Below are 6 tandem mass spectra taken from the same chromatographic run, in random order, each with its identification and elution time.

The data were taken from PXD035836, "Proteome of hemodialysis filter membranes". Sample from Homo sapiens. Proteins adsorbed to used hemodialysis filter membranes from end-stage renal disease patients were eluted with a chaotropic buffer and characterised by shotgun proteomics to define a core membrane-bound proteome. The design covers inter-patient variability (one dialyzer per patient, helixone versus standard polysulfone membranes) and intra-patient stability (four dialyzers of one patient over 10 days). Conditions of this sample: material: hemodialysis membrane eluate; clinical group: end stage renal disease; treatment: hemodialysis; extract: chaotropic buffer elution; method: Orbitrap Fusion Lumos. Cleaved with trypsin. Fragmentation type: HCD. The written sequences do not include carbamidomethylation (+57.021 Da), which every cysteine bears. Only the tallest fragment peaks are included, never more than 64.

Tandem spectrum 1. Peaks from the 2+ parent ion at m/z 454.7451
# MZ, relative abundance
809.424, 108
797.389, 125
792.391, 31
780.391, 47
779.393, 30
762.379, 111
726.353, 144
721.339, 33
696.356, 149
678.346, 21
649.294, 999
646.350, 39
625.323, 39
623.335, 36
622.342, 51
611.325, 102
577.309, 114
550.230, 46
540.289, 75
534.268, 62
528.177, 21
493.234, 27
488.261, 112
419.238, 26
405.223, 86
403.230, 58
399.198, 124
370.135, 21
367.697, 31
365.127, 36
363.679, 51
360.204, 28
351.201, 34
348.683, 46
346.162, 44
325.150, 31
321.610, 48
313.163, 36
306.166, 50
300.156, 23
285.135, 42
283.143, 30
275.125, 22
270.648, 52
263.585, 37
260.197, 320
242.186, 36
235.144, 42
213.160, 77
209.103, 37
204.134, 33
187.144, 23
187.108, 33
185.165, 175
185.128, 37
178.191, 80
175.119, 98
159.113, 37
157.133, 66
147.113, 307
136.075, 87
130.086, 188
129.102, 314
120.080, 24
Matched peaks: 147.113 is y_1 +K, 260.197 is y_2 +L, 646.350 is y_5 +RDD, 419.238 is b_3 +VYR, 534.268 is b_4 +D, 649.294 is b_5 +D, 325.150 is b_5++, 762.379 is b_6 +L, 129.102 is y_1-H2O, 130.086 is y_1-NH3, 242.186 is y_2-H2O, 792.391 is y_6-NH3, 235.144 is a_2, 136.075 is Y immonium
Assignment: VYRDDLK
Reliability: almost certain, 99%
RT (min): 41.8

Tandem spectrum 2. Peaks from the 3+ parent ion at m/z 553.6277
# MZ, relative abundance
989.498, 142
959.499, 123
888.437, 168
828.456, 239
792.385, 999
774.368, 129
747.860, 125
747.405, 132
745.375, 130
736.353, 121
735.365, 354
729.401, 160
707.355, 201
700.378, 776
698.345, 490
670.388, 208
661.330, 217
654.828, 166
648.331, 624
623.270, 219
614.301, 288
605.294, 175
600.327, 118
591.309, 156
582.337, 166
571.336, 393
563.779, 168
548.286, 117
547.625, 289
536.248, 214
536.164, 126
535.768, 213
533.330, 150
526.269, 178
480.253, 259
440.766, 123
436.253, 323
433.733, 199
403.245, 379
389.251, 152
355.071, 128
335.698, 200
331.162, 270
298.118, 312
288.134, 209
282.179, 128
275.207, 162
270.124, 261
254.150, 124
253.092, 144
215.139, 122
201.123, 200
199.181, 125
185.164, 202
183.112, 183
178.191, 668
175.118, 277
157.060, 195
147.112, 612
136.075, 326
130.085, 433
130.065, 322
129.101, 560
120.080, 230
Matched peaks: 147.112 is y_1 +K, 533.330 is y_5, 670.388 is y_6 +H, 335.698 is y_6++, 828.456 is y_8 +GT, 959.499 is y_9 +M, 480.253 is y_9++, 403.245 is b_3 +RFV, 571.336 is b_5 +PA, 700.378 is b_6 +E, 888.437 is b_8 +MG, 563.779 is b_10++ +TH, 614.301 is b_11++ +T, 707.355 is b_13++ +VS, 129.101 is y_1-H2O, 130.085 is y_1-NH3, 535.768 is y_10-H2O++, 605.294 is b_11-H2O++, 654.828 is b_12-H2O++, 698.345 is b_13-H2O++, 547.625 is prec-H2O+++, 120.080 is F immonium
Assignment: RFVPAEMGTHTVSVK
Reliability: almost certain, 99%
RT (min): 73.8

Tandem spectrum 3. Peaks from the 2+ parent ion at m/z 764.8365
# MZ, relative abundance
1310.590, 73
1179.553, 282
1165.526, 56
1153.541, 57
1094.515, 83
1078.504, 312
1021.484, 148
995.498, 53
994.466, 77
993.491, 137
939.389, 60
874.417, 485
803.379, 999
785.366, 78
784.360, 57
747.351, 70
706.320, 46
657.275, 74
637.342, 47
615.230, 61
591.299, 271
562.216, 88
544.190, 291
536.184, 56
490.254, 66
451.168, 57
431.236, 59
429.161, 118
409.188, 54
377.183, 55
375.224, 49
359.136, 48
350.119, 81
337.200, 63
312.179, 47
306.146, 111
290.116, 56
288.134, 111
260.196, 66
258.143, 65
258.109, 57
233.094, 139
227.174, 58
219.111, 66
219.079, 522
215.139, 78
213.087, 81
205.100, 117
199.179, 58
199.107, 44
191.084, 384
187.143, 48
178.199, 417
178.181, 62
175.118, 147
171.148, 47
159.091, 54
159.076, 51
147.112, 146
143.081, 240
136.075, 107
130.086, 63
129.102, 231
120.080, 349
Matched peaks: 147.112 is y_1 +K, 260.196 is y_2 +L, 375.224 is y_3 +D, 490.254 is y_4 +D, 591.299 is y_5 +T, 706.320 is y_6 +D, 803.379 is y_7 +P, 874.417 is y_8 +A, 1021.484 is y_9 +F, 1078.504 is y_10 +G, 1179.553 is y_11 +T, 1310.590 is y_12 +M, 219.079 is b_2 +SM, 350.119 is b_3 +M, 451.168 is b_4 +T, 129.102 is y_1-H2O, 130.086 is y_1-NH3, 785.366 is y_7-H2O, 191.084 is a_2, 159.076 is int. TG, 205.100 is int. MT-CO, 213.087 is int. PD, 219.111 is int. FA, 233.094 is int. MT, 288.134 is int. TGF-H2O, 290.116 is int. MTG, 306.146 is int. TGF, 377.183 is int. TGFA, 429.161 is int. PDTD, 544.190 is int. PDTDD, 657.275 is int. PDTDDL, 120.080 is F immonium
Assignment: SMMTGFAPDTDDLK
Reliability: almost certain, 99%
RT (min): 104.9

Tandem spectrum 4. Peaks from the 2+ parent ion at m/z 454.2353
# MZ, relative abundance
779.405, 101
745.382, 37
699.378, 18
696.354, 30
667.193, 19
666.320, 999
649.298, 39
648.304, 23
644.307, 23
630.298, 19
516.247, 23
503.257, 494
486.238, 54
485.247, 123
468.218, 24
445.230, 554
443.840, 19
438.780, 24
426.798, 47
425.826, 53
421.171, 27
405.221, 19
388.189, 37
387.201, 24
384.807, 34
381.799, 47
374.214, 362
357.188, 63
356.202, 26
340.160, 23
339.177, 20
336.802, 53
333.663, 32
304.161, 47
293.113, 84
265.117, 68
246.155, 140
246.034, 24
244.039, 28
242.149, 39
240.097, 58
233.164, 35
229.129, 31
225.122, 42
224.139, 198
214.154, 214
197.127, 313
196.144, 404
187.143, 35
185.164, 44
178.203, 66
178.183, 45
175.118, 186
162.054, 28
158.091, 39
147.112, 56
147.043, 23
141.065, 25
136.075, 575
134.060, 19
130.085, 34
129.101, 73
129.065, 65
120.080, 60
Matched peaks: 175.118 is y_1 +R, 246.155 is y_2 +A, 374.214 is y_3 +Q, 503.257 is y_4 +E, 666.320 is y_5 +Y, 333.663 is y_5++, 779.405 is y_6 +L, 242.149 is b_2 +QL, 158.091 is y_1-NH3, 229.129 is y_2-NH3, 356.202 is y_3-H2O, 357.188 is y_3-NH3, 485.247 is y_4-H2O, 648.304 is y_5-H2O, 649.298 is y_5-NH3, 224.139 is b_2-H2O, 225.122 is b_2-NH3, 387.201 is b_3-H2O, 388.189 is b_3-NH3, 516.247 is b_4-H2O, 644.307 is b_5-H2O, 214.154 is a_2, 445.230 is prec-H2O++, 265.117 is int. YE-CO, 293.113 is int. YE, 421.171 is int. YEQ, 136.075 is Y immonium
Assignment: QLYEQAR
Reliability: almost certain, 99%
RT (min): 48.5

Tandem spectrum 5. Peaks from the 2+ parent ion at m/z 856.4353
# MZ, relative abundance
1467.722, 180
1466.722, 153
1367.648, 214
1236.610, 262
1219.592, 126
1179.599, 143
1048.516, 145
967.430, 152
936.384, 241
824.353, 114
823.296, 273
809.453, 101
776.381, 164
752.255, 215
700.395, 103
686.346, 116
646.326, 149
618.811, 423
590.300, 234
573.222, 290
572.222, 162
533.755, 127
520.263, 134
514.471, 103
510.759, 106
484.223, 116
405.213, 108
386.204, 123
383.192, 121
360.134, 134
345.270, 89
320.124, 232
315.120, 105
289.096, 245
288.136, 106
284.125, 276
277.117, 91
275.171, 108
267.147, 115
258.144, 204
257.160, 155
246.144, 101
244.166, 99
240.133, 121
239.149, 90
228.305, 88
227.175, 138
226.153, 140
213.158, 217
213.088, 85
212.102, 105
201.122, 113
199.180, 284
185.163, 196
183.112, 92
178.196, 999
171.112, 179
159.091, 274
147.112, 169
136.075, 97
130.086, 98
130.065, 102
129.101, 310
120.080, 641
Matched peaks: 246.144 is y_3 +IGG, 289.096 is b_2 +CQ, 360.134 is b_3 +A, 967.430 is b_9, 484.223 is b_9++, 533.755 is b_10++ +V, 1179.599 is b_11 +L, 590.300 is b_11++, 1236.610 is b_12 +G, 618.811 is b_12++, 1367.648 is b_13 +M, 1466.722 is b_14 +V, 1219.592 is b_12-NH3, 288.136 is int. GMV, 1467.722 is b_14 iso1
Assignment: CQAVQVHGSVLGMVIGG
Reliability: almost certain, 99%
RT (min): 109.9

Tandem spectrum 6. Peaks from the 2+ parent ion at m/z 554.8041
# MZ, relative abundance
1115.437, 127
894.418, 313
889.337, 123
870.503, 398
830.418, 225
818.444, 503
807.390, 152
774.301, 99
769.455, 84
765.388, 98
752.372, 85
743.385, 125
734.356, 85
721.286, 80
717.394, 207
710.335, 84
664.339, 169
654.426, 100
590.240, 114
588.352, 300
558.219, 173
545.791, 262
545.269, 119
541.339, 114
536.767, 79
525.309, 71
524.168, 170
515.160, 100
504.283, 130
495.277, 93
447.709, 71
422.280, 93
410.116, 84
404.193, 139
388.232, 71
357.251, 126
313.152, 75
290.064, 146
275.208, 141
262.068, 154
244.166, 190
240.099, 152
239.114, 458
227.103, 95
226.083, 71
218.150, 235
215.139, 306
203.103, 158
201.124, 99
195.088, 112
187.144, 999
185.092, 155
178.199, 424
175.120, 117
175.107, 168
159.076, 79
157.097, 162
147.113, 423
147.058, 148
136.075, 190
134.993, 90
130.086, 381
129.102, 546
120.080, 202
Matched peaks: 147.113 is y_1 +K, 357.251 is y_3 +PL, 541.339 is y_5 +PS, 654.426 is y_6 +L, 769.455 is y_7 +D, 870.503 is y_8 +T, 504.283 is y_9++ +H, 239.114 is b_2 +TH, 752.372 is b_7, 129.102 is y_1-H2O, 130.086 is y_1-NH3, 495.277 is y_9-H2O++, 734.356 is b_7-H2O, 545.791 is prec-H2O++
Assignment: THTDLPSPLK
Reliability: almost certain, 99%
RT (min): 69.4